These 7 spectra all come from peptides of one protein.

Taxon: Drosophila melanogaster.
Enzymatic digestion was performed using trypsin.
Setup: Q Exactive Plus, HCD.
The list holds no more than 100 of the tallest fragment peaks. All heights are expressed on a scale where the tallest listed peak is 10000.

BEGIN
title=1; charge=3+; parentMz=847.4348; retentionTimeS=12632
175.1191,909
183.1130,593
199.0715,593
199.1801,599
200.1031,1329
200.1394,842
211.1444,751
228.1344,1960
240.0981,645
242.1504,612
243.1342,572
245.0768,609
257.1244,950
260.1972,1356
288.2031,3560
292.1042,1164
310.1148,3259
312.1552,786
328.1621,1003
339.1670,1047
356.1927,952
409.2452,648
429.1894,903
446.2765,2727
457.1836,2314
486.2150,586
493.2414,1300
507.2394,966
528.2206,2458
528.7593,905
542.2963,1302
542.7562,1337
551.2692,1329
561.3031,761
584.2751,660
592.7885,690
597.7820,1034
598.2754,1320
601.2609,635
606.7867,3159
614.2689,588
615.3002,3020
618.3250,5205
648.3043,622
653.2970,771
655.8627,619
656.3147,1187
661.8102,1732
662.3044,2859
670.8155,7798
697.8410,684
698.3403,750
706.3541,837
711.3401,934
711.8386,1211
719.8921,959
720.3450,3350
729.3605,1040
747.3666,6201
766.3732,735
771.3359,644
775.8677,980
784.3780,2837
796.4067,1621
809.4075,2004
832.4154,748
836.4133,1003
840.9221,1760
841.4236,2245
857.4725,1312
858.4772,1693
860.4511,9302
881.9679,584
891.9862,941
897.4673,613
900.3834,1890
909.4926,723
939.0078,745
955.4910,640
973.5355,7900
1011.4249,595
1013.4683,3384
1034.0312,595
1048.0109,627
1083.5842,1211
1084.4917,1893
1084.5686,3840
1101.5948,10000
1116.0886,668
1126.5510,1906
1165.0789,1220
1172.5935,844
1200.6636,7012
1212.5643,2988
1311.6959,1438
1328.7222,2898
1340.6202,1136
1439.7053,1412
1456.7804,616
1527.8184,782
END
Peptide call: GDHFAKDEIAQQVQLLEGDWLK (prob. 0.99)
Annotated peaks: y2 (260.1972) | y3 (446.2765) | y4 (561.3031) | y5 (618.3250) | y6 (747.3666) | y7 (860.4511) | y8 (973.5355) | y9 (1101.5948) | y10 (1200.6636) | y11 (1328.7222) | y12 (1456.7804) | y13 (1527.8184) | y19++ (1116.0886) | b3 (310.1148) | b4 (457.1836) | b5 (528.2206) | b6 (656.3147) | b7 (771.3359) | b8 (900.3834) | b9 (1013.4683) | b9++ (507.2394) | b10++ (542.7562) | b11 (1212.5643) | b11++ (606.7867) | b12 (1340.6202) | b12++ (670.8155) | b13++ (720.3450) | b14++ (784.3780) | b15++ (840.9221) | b16++ (897.4673) | b19++ (1048.0109) | y6-H2O (729.3605) | y9-H2O (1083.5842) | y9-NH3 (1084.5686) | y9-H2O++ (542.2963) | y11-NH3 (1311.6959) | y11-H2O++ (655.8627) | y12-H2O++ (719.8921) | b3-H2O (292.1042) | b11-H2O++ (597.7820) | b11-NH3++ (598.2754) | b12-H2O++ (661.8102) | b12-NH3++ (662.3044) | b13-H2O++ (711.3401) | b13-NH3++ (711.8386) | b14-NH3++ (775.8677) | b15-NH3++ (832.4154) | a4 (429.1894) | precursor-H2O+++ (841.4236) | int(AQ) (200.1031) | int(AK) (200.1394) | int(QV) (228.1344) | int(QL) (242.1504) | int(EI) (243.1342) | int(DE) (245.0768) | int(QQ) (257.1244) | int(AQQ) (328.1621) | int(QQV) (356.1927)

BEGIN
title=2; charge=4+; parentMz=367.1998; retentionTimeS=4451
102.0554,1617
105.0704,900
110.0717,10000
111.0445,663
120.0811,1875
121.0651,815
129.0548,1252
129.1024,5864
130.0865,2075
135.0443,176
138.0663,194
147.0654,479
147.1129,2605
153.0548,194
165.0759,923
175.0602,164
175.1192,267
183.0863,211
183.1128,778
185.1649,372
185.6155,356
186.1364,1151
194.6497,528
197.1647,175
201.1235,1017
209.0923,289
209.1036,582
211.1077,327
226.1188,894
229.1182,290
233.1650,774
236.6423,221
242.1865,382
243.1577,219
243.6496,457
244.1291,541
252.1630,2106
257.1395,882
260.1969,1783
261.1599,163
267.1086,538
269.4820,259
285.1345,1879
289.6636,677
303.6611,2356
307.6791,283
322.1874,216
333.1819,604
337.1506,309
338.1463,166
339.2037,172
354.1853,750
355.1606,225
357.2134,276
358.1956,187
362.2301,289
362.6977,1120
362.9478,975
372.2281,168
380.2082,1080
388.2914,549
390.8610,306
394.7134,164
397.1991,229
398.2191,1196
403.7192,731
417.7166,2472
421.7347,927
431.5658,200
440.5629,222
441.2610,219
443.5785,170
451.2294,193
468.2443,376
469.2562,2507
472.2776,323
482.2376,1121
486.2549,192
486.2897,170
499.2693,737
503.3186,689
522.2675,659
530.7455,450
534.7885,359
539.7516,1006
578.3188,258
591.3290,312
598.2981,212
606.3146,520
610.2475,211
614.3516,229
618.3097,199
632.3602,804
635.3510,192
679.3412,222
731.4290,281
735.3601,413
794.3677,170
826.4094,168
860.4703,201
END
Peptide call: HFLAHEVEDKIK (prob. 0.99)
Annotated peaks: y1 (147.1129) | y2 (260.1969) | y3 (388.2914) | y3++ (194.6497) | y4 (503.3186) | y4++ (252.1630) | y5 (632.3602) | y6 (731.4290) | y7 (860.4703) | y8++ (499.2693) | y8+++ (333.1819) | y9++ (534.7885) | y10++ (591.3290) | y11+++ (443.5785) | b2 (285.1345) | b3 (398.2191) | b4 (469.2562) | b5 (606.3146) | b5++ (303.6611) | b6 (735.3601) | b7++ (417.7166) | b8++ (482.2376) | b9++ (539.7516) | b11+++ (440.5629) | y1-H2O (129.1024) | y1-NH3 (130.0865) | y2-H2O (242.1865) | y3-NH3++ (186.1364) | y4-NH3 (486.2897) | y4-H2O++ (243.1577) | y4-NH3++ (243.6496) | y5-H2O (614.3516) | y5-H2O++ (307.6791) | y6-H2O++ (357.2134) | y7-H2O++ (421.7347) | b3-H2O (380.2082) | b9-H2O++ (530.7455) | a2 (257.1395) | a4 (441.2610) | a5 (578.3188) | precursor-H2O++++ (362.6977) | precursor-NH3++++ (362.9478) | int(EV-CO) (201.1235) | int(AH) (209.1036) | int(EV-H2O) (211.1077) | int(EV) (229.1182) | int(FL-CO) (233.1650) | int(DK) (244.1291) | int(FL) (261.1599) | int(HE) (267.1086) | int(LAH) (322.1874) | int(AHE) (338.1463) | int(LAHE) (451.2294) | int(EDKI) (486.2549) | immonium E (102.0554) | immonium H (110.0717) | immonium F (120.0811)

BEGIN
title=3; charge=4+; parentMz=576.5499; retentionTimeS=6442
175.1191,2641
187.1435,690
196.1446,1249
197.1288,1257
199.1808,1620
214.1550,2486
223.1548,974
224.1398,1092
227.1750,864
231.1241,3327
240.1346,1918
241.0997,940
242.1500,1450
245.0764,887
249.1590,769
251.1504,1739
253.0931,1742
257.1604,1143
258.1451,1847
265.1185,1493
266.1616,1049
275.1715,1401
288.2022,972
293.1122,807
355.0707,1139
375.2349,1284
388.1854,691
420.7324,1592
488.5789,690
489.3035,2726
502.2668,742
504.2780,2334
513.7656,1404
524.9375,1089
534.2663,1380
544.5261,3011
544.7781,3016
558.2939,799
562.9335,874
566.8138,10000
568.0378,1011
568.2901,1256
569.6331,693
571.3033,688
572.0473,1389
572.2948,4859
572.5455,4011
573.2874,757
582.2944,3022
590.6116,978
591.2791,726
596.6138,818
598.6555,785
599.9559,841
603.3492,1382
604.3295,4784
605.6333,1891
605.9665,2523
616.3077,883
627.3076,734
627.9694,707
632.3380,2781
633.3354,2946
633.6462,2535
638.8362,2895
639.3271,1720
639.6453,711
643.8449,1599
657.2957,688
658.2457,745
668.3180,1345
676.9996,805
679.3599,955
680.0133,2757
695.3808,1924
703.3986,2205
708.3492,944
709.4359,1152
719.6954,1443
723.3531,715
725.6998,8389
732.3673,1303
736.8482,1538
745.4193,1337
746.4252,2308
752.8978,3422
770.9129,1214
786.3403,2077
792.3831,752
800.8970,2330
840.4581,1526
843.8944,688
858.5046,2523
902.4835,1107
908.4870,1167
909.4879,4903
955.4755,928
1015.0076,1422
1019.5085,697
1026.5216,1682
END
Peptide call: KHDEFEKLLHADHVDTLQK (prob. 0.99)
Annotated peaks: y2 (275.1715) | y4 (489.3035) | y5 (604.3295) | y6 (703.3986) | y7 (840.4581) | y7++ (420.7324) | y8 (955.4755) | y9 (1026.5216) | y9++ (513.7656) | y10++ (582.2944) | y11++ (638.8362) | y12++ (695.3808) | y15+++ (598.6555) | y17++ (1019.5085) | y17+++ (680.0133) | y18+++ (725.6998) | y18++++ (544.5261) | b2 (266.1616) | b5 (657.2957) | b6 (786.3403) | b12++ (732.3673) | b12+++ (488.5789) | b13++ (800.8970) | b13+++ (534.2663) | b15+++ (605.6333) | b17++ (1015.0076) | b18+++ (719.6954) | y2-H2O (257.1604) | y2-NH3 (258.1451) | y10-H2O++ (573.2874) | b13-NH3++ (792.3831) | precursor-H2O++++ (572.0473) | precursor-NH3++++ (572.2948) | y18++++ M+1 (544.7781) | precursor-NH3++++ M+1 (572.5455) | b15+++ M+1 (605.9665)
Probably mixed in: QLYIQESIR [z=2] - y1 (175.1191) | b2 (242.1500) | y2 (288.2022) | y3 (375.2349) | y4 (504.2780) | y5 (632.3380) | y6 (745.4193) | y7 (908.4870)

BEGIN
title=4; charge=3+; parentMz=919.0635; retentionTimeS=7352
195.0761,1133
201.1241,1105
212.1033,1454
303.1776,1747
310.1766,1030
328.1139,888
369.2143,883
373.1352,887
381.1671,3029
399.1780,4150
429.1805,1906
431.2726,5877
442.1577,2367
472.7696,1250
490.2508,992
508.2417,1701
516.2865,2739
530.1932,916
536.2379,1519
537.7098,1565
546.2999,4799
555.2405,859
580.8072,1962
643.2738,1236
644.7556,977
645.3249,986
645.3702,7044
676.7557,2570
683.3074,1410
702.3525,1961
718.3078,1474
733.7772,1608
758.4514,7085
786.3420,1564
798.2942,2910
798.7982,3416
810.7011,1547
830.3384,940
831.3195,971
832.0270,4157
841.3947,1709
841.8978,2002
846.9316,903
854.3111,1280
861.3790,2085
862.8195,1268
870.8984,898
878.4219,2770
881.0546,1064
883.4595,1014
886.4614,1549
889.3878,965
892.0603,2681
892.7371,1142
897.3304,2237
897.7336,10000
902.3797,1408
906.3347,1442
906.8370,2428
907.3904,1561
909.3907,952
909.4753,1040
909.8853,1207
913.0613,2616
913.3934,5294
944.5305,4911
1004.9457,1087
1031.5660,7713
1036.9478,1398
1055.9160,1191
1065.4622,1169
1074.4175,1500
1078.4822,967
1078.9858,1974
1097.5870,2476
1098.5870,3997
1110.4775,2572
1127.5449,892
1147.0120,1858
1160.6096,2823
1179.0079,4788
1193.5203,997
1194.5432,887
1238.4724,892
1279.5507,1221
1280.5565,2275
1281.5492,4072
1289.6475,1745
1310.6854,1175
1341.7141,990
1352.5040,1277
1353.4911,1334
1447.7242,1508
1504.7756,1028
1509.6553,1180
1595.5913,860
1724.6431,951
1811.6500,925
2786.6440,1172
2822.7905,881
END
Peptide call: NFHHFM[Oxidation]EDYDNEESWLVDKQR (prob. 0.99)
Annotated peaks: y2 (303.1776) | y3 (431.2726) | y4 (546.2999) | y5 (645.3702) | y6 (758.4514) | y7 (944.5305) | y7++ (472.7696) | y8 (1031.5660) | y8++ (516.2865) | y9 (1160.6096) | y9++ (580.8072) | y10 (1289.6475) | y10++ (645.3249) | y11++ (702.3525) | y13++ (841.3947) | y16++ (1036.9478) | y17++ (1110.4775) | y18++ (1179.0079) | y18+++ (786.3420) | y19+++ (832.0270) | y20+++ (881.0546) | b3 (399.1780) | b4 (536.2379) | b5 (683.3074) | b6 (830.3384) | b8 (1074.4175) | b8++ (537.7098) | b10 (1352.5040) | b10++ (676.7557) | b11++ (733.7772) | b12 (1595.5913) | b12++ (798.2942) | b13 (1724.6431) | b13++ (862.8195) | b14 (1811.6500) | b14++ (906.3347) | b16++ (1055.9160) | y16-CH4SO++ (1004.9457) | y17-CH4SO++ (1078.4822) | y18-CH4SO++ (1147.0120) | b3-H2O (381.1671) | b13-NH3++ (854.3111) | b14-H2O++ (897.3304) | a4 (508.2417) | precursor-CH4SO+++ (897.7336) | precursor-H2O+++ (913.0613) | precursor-NH3+++ (913.3934) | int(NEE) (373.1352) | b12++ M+1 (798.7982) | y13++ M+1 (841.8978) | b14++ M+1 (906.8370) | y17-CH4SO++ M+1 (1078.9858)

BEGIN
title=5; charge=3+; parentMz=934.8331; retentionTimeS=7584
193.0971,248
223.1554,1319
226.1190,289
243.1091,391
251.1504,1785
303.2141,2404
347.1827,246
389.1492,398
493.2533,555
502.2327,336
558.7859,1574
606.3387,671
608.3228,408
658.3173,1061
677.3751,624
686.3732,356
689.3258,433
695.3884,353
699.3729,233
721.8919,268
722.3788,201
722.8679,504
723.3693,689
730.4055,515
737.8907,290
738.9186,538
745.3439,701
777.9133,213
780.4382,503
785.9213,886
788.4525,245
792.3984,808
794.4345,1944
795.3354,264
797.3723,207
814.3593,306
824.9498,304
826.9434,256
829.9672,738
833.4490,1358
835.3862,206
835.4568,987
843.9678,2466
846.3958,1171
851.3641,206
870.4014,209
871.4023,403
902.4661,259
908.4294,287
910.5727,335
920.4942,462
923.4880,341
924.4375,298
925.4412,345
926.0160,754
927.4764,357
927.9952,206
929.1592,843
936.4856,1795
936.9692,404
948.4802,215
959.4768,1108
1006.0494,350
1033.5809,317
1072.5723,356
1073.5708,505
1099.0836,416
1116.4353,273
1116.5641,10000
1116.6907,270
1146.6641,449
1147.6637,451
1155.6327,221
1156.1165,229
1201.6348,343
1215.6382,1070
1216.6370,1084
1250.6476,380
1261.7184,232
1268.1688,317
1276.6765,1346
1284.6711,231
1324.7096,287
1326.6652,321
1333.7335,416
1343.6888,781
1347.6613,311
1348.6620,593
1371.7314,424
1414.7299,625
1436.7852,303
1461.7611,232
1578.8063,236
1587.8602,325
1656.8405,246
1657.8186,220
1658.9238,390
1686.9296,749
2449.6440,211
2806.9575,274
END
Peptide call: HINQLADKLINQAQVPADTQSVDKR (prob. 0.99)
Annotated peaks: y2 (303.2141) | y7 (833.4490) | y8 (948.4802) | y10 (1116.5641) | y10++ (558.7859) | y11 (1215.6382) | y11++ (608.3228) | y12 (1343.6888) | y13 (1414.7299) | y15 (1656.8405) | y18++ (1006.0494) | y20++ (1099.0836) | y21++ (1155.6327) | y23++ (1276.6765) | b2 (251.1504) | b4 (493.2533) | b5 (606.3387) | b6 (677.3751) | b7 (792.3984) | b8 (920.4942) | b9 (1033.5809) | b10 (1146.6641) | b13++ (730.4055) | b14 (1587.8602) | b14++ (794.4345) | b15 (1686.9296) | b15++ (843.9678) | b23++ (1250.6476) | y12-NH3 (1326.6652) | y23-NH3++ (1268.1688) | y24-NH3++ (1324.7096) | b3-H2O (347.1827) | b12-NH3 (1371.7314) | b12-NH3++ (686.3732) | b13-NH3++ (721.8919) | b14-NH3++ (785.9213) | b15-NH3++ (835.4568) | a2 (223.1554) | precursor-NH3+++ (929.1592) | int(NQ) (243.1091) | b10 M+1 (1147.6637) | y11 M+1 (1216.6370)

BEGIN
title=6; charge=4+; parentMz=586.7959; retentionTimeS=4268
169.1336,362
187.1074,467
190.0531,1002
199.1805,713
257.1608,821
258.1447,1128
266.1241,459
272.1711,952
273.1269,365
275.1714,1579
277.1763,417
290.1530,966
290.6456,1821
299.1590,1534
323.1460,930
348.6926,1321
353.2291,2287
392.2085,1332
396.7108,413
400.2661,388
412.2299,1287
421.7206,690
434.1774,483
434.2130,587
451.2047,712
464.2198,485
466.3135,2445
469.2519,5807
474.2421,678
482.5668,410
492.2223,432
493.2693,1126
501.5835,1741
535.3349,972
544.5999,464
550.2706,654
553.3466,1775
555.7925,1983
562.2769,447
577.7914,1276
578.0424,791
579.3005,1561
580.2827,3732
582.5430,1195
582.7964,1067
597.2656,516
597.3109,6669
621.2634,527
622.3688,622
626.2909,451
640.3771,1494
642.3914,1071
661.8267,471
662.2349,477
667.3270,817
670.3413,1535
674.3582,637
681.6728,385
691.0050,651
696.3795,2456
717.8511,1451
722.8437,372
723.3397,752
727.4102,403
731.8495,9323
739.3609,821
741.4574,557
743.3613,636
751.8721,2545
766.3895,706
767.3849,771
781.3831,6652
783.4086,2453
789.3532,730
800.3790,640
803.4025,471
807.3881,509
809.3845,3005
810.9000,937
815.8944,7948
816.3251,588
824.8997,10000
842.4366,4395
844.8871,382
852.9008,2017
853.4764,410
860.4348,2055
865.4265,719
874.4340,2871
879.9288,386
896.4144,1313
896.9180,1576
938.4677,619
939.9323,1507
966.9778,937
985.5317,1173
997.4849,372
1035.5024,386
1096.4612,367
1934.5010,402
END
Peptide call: RPVLSSSDYGRDEVSVQGHQK (prob. 0.99)
Annotated peaks: y2 (275.1714) | y3 (412.2299) | y4 (469.2519) | y5 (597.3109) | y5++ (299.1590) | y6 (696.3795) | y6++ (348.6926) | y7 (783.4086) | y7++ (392.2085) | y12++ (670.3413) | y13++ (751.8721) | y13+++ (501.5835) | y14++ (809.3845) | y15++ (852.9008) | y16++ (896.4144) | y17++ (939.9323) | b3 (353.2291) | b4 (466.3135) | b5 (553.3466) | b5++ (277.1763) | b6 (640.3771) | b7 (727.4102) | b8 (842.4366) | b8++ (421.7206) | b12++ (667.3270) | b13++ (731.8495) | b14++ (781.3831) | b15++ (824.8997) | b15+++ (550.2706) | b16++ (874.4340) | b17++ (938.4677) | b18++ (966.9778) | b19++ (1035.5024) | y2-H2O (257.1608) | y2-NH3 (258.1447) | y5-NH3 (580.2827) | y5-NH3++ (290.6456) | y7-NH3 (766.3895) | y12-NH3++ (661.8267) | y13-NH3++ (743.3613) | y14-H2O++ (800.3790) | b5-H2O (535.3349) | b6-H2O (622.3688) | b13-H2O++ (722.8437) | b13-NH3++ (723.3397) | b15-H2O++ (815.8944) | b16-H2O++ (865.4265) | precursor-NH3++++ (582.5430) | int(VS) (187.1074) | int(HQ) (266.1241) | int(QGH) (323.1460) | int(QGHQ) (451.2047) | int(DYGR) (492.2223) | precursor-NH3++++ M+1 (582.7964) | y16++ M+1 (896.9180)

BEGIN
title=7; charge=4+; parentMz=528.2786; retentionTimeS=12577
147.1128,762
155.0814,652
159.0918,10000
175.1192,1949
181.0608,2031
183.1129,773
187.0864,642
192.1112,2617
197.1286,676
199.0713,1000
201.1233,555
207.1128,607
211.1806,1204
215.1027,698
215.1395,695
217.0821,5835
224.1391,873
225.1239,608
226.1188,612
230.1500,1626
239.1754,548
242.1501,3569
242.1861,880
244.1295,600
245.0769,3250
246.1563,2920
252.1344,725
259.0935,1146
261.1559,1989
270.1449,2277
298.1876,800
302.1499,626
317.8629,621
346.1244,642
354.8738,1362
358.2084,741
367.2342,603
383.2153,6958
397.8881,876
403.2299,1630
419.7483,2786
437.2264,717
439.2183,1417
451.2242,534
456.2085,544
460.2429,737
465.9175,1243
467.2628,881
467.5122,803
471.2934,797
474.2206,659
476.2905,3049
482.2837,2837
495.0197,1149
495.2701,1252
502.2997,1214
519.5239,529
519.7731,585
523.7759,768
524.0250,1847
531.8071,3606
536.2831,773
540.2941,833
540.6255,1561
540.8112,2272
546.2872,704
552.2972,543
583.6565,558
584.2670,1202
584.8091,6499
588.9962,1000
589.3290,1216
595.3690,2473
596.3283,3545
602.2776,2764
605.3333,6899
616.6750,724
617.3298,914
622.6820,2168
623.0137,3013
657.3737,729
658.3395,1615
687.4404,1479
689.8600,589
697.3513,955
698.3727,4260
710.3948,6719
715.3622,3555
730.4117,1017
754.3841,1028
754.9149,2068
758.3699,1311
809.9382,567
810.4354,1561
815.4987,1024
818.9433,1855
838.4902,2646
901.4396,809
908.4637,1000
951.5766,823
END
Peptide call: DETKQLWEELKDLVHAR (prob. 0.99)
Annotated peaks: y1 (175.1192) | y2 (246.1563) | y3 (383.2153) | y3++ (192.1112) | y4 (482.2837) | y5 (595.3690) | y5++ (298.1876) | y6 (710.3948) | y7 (838.4902) | y7++ (419.7483) | y8 (951.5766) | y8++ (476.2905) | y8+++ (317.8629) | y9++ (540.8112) | y10++ (605.3333) | y11++ (698.3727) | y11+++ (465.9175) | y12++ (754.9149) | y13++ (818.9433) | y14+++ (588.9962) | y15+++ (622.6820) | y15++++ (467.2628) | b2 (245.0769) | b3 (346.1244) | b4 (474.2206) | b5 (602.2776) | b6 (715.3622) | b7 (901.4396) | b7++ (451.2242) | b12++ (758.3699) | y9-H2O++ (531.8071) | y10-H2O++ (596.3283) | y11-NH3++ (689.8600) | y13-H2O++ (809.9382) | y13-NH3++ (810.4354) | b4-H2O (456.2085) | b5-H2O (584.2670) | b6-H2O (697.3513) | a2 (217.0821) | precursor-H2O++++ (523.7759) | precursor-NH3++++ (524.0250) | int(TK) (230.1500) | int(QL) (242.1501) | int(LK) (242.1861) | int(KD) (244.1295) | int(EE) (259.0935) | int(TKQ) (358.2084) | int(TKQL) (471.2934) | immonium W (159.0918) | y15++++ M+1 (467.5122) | y14+++ M+1 (589.3290) | y15+++ M+1 (623.0137)

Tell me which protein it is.
Karst, isoform E (kst, A8JNJ6).